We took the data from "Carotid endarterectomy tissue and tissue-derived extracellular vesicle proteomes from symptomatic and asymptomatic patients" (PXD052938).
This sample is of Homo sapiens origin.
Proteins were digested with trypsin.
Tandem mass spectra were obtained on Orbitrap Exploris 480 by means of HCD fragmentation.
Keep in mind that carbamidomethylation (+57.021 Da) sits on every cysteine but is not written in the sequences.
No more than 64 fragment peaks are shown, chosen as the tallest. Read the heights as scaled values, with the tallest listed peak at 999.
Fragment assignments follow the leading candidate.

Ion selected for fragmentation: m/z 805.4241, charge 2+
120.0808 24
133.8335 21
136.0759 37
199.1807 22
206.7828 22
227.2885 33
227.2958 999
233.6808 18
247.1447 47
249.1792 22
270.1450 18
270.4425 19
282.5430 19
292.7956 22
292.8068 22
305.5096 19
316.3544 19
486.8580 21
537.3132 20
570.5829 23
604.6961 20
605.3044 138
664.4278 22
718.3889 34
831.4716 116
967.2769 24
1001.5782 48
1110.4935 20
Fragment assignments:
y5+ 605.30
y6+ 718.39
y7+ 831.47
y9+ 1001.58
b2+ 247.14
imm. F 120.08
Putative peptide: FVTNM(+15.99)GIIIPDFAR
Confidence: good
Modifications: oxidation on M5; Formula: C74H116N18O20S; Calculated mass: 1608.8334 Da; Intensity explained: 22%; Bond coverage: 5 of 13; From protein: Apolipoprotein B-100 (APOB, P04114); Location: 883-896; Species: Homo sapiens; Measured neutral mass: 1608.834 Da; Stretches of unproven order: F1-V2, T3-M5, G6-I7, P10-R14